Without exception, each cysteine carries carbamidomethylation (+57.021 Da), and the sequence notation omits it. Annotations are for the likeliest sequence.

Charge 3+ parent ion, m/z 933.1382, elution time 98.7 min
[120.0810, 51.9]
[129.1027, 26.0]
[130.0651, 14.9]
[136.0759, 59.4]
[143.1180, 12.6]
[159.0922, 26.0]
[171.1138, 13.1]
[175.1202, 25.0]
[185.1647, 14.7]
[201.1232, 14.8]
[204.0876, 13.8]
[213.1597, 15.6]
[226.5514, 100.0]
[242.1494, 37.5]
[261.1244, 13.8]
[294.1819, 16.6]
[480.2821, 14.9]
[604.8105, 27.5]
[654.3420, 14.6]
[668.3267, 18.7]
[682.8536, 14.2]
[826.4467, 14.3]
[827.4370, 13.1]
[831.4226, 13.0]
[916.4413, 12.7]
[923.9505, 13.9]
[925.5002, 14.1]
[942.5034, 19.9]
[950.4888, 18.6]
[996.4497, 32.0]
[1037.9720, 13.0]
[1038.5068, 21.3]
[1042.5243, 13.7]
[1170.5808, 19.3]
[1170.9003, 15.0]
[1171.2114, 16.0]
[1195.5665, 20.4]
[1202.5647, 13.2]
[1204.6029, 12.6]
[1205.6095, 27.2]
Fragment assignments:
- 120.0810: F immonium
- 136.0759: Y immonium
- 175.1202: y1
- 185.1647: a2
- 213.1597: b2
- 668.3267: y6
- 996.4497: y10
- 1195.5665: y12
Leading candidate: VLNQLMVDLGLSGYVAQGGDVGSFMAR
Assignment confidence: 0.60

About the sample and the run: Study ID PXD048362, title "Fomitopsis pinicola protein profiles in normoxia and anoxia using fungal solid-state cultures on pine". The sample was taken from Fomitopsis pinicola. The proteins had been digested by trypsin. Recorded on Orbitrap Exploris 480.